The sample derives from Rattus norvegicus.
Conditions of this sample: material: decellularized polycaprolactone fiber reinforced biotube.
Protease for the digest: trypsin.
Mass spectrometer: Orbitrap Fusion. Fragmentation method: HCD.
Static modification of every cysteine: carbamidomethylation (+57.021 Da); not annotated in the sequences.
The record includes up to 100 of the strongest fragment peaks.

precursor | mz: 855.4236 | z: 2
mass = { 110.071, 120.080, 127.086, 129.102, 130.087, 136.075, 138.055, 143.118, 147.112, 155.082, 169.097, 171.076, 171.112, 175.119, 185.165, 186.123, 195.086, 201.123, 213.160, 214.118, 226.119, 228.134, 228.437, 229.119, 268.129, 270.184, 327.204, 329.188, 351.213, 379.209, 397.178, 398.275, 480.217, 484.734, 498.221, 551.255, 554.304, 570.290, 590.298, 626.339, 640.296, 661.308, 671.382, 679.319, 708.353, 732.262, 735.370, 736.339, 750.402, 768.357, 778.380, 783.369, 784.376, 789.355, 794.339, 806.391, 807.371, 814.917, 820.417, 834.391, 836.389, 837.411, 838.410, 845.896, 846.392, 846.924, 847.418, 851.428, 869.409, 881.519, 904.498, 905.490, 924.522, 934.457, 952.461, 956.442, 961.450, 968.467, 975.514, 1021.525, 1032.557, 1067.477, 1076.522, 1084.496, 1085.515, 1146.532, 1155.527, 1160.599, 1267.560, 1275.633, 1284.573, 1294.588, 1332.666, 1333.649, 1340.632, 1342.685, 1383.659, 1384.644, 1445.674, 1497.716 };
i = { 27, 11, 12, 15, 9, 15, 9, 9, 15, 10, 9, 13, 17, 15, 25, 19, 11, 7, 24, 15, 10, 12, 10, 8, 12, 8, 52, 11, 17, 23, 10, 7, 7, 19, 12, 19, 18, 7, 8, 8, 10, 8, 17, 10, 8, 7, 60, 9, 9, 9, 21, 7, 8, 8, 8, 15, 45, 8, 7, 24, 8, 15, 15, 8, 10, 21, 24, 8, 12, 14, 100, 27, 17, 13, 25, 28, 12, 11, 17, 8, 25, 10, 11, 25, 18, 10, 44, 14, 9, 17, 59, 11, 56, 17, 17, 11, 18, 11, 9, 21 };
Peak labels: [(147.112, "y1"), (768.357, "y6"), (869.409, "y7"), (956.442, "y8"), (1084.496, "y9"), (1155.527, "y10"), (1284.573, "y11"), (1383.659, "y12"), (1497.716, "y13"), (213.160, "b2"), (327.204, "b3"), (626.339, "b6"), (129.102, "y1-18"), (130.087, "y1-17"), (1067.477, "y9-17"), (1267.560, "y11-17"), (185.165, "a2"), (846.924, "prec-17^2+"), (120.080, "immonium F"), (847.418, "prec-17^2+ isotope")]
Proposed peptide: VLNVEAQSTDEMFVK
P(correct): 99%
Monoisotopic mass: 1708.8342 Da; Mass error: -0.9 ppm; Bonds covered: 9 of 14